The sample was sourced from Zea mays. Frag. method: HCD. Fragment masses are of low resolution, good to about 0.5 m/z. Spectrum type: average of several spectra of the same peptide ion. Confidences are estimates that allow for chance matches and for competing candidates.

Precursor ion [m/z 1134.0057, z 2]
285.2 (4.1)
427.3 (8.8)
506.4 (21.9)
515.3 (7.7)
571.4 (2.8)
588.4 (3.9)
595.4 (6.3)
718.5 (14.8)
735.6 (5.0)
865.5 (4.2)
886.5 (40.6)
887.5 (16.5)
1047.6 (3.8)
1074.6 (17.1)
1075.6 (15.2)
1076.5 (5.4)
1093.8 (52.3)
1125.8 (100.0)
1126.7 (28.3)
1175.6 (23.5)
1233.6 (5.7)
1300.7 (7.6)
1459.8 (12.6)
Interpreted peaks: y4 = 506.4; b5-NH3 = 515.3; y11²⁺ = 588.4; y6 = 718.5; y8 = 886.5; y8 13C = 887.5; y10 = 1074.6; y11 = 1175.6; b11-NH3 = 1233.6; y13 = 1459.8
Proposed sequence: QAM[+15.9949]GQFEHFTGMPAPDSLMR
Certainty: 90%
Other contenders: none
Modified residues: oxidation on M3
Calculated monoisotopic mass: 2265.9969 Da
Bond coverage: 6 of 19
Order taken from the database: Q1-E7, H8-F9, G11-M12, P13-A14, P15-D16, S17-R20